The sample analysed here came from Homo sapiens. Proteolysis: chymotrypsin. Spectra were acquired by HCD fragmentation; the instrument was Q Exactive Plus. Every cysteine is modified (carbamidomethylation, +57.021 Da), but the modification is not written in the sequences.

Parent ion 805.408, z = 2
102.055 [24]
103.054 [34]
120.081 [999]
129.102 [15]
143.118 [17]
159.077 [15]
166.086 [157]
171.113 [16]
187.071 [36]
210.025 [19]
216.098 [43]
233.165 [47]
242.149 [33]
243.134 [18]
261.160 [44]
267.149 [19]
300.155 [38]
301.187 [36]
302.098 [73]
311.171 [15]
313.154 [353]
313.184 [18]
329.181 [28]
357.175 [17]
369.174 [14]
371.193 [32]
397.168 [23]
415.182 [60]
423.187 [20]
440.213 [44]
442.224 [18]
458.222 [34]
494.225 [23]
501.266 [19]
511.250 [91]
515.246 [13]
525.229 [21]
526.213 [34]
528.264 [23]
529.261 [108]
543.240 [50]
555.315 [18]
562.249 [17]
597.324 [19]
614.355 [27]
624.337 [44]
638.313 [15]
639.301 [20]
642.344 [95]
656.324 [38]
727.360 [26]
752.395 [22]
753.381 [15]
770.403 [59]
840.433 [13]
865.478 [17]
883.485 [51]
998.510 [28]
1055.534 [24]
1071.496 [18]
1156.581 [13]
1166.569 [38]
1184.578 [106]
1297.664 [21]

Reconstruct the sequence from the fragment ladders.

The precursor has m/z 805.408 and charge 2+, which gives a neutral mass of 1608.801 Da.

We read the b series from the N-terminus, starting from a proton (1.007):
b2 159.077: +158.070 = a gap consistent with A + S, or G + T
b3 216.098: +57.021 = G
b4 329.181: +113.083 = L/I
b5 458.222: +129.041 = E
b6 529.261: +71.039 = A
b7 642.344: +113.083 = L/I
b8 770.403: +128.059 = Q
b9 883.485: +113.082 = L/I
b10 998.510: +115.025 = D
b11 1055.534: +57.024 = G
b12 1184.578: +129.044 = E
b13 1297.664: +113.086 = L/I
From the final b ion to the full peptide (MH+, water subtracted): 294.13 = tentatively F + F

Reading, N- to C-terminus: <gap 158.070>GLEALQLDGEL<gap 294.13> (unresolved stretches are given as masses). Any L could be I.

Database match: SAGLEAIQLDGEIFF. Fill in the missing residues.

Gap 158.070 -> SA (158.069)
Gap 294.13 -> FF (294.137)
The whole peptide comes to 1608.804 Da, against 1608.801 measured.

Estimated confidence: firm
Labelled peaks: 120.08 [imm(F)]; 313.15 [y2]; 166.09 [y1]; 529.26 [b6]; 1184.58 [b12]; 642.34 [b7]; 511.25 [b6-H2O]; 302.10 [internal-DGE]; 415.18 [internal-LDGE]; 770.40 [b8]; 883.49 [b9]; 233.17 [internal-IF-CO]; 440.21 [b5-H2O]; 624.34 [b7-H2O]; 261.16 [internal-IF]; 216.10 [b3]; 1166.57 [b12-H2O]; 300.16 [internal-GLE]; 301.19 [a4]; 187.07 [internal-GE]; 458.22 [b5]; 242.15 [internal-IQ]; 371.19 [internal-AGLE]; 329.18 [b4]; 998.51 [b10]; 102.06 [imm(E)]; 1055.53 [b11]; 752.40 [b8-H2O]; 1297.66 [b13]; 501.27 [a6]; 243.13 [internal-LE]; 313.18 [internal-AIQ]; 143.12 [internal-GL-CO]; 357.18 [internal-QLD]; 865.48 [b9-H2O]; 171.11 [internal-GL]; 159.08 [b2]; 753.38 [b8-NH3]; 311.17 [b4-H2O]; 1156.58 [a12]